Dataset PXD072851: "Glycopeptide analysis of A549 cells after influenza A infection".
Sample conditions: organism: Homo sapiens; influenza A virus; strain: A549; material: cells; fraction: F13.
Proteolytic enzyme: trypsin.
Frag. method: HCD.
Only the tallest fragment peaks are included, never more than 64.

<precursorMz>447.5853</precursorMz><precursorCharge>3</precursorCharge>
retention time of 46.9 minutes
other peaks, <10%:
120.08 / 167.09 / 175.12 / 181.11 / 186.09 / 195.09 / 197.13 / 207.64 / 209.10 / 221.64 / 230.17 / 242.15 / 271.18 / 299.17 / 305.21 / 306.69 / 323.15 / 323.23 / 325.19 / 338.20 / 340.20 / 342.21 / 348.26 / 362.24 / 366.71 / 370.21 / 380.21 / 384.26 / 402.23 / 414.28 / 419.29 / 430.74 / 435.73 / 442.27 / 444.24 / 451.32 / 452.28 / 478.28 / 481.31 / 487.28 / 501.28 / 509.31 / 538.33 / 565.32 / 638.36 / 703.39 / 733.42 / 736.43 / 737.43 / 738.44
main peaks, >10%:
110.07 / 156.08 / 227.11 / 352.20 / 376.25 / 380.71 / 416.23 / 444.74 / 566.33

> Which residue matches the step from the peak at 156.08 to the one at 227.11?
The step is 71.03; alanine (A) has residue mass 71.04 and matches it.

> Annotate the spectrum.
y1 (156.08) | y2 (227.11) | y3 (340.20) | y7 (638.36) | b1 (362.24) | b2 (509.31) | b3 (566.33) | b4 (703.39) | b4²⁺ (352.20) | b5²⁺ (380.71) | b6²⁺ (416.23) | b7²⁺ (444.74) | b8²⁺ (501.28) | y2-H2O (209.10) | b7-H2O²⁺ (435.73) | a2 (481.31) | a3 (538.33) | internal GH-CO (167.09) | internal GAG (186.09) | internal GH (195.09) | internal AGL (242.15) | internal GAGL (299.17) | internal GHGA (323.15) | immonium H (110.07) | immonium F (120.08) | intact tag (305.21)

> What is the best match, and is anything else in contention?
* (+304.21)-GFGHGAGLLAH: very strong

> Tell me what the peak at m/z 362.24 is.
m/z 362.24 is due to b1, that is, the first residue (G), charge 1+.

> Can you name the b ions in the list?
b1, b2, b3, b4, b5, b6, b7 and b8.

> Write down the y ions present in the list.
y1, y2, y3 and y7.

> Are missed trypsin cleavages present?
None.